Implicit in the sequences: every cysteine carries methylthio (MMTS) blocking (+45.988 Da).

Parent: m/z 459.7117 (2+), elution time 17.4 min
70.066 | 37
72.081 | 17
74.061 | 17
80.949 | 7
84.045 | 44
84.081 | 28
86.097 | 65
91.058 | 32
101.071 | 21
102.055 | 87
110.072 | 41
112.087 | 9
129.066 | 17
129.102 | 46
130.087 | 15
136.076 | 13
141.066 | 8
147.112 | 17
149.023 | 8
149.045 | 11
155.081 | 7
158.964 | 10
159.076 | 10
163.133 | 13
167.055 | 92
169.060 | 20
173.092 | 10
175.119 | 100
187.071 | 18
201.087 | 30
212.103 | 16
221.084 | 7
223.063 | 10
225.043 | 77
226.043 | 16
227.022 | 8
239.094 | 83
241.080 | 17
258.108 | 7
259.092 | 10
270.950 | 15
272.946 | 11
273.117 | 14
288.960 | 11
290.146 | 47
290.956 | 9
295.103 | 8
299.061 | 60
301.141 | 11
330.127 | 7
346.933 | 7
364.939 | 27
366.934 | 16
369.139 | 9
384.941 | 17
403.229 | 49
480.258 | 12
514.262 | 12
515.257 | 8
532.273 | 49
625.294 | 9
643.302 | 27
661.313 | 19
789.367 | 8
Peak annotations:
* 84.045 = immonium E-H2O
* 86.097 = immonium L/I
* 102.055 = a1
* 112.087 = immonium R-NH3
* 159.076 = a2
* 169.060 = b2-H2O
* 175.119 = y1
* 187.071 = b2
* 258.108 = b3
* 273.117 = y2-NH3
* 290.146 = y2
* 330.127 = AEE internal
* 369.139 = b4-H2O
* 403.229 = y3
* 514.262 = y4-H2O
* 532.273 = y4
* 643.302 = y5-H2O
* 661.313 = y5
* 789.367 = y7
Assignment: EGAEEIDR (99%)
Elemental formula: C36H59N11O17
Error: -0.2 ppm
Explained intensity: 38%
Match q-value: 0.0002

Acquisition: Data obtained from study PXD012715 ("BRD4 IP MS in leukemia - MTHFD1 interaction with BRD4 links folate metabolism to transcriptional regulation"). Sample organism: Homo sapiens. Sample details: material: nuclear extract of leukemia cells; extract: BRD4 immunopurification, on-bead digest. The digestion used trypsin. Spectra from Q Exactive, fragmentation method HCD.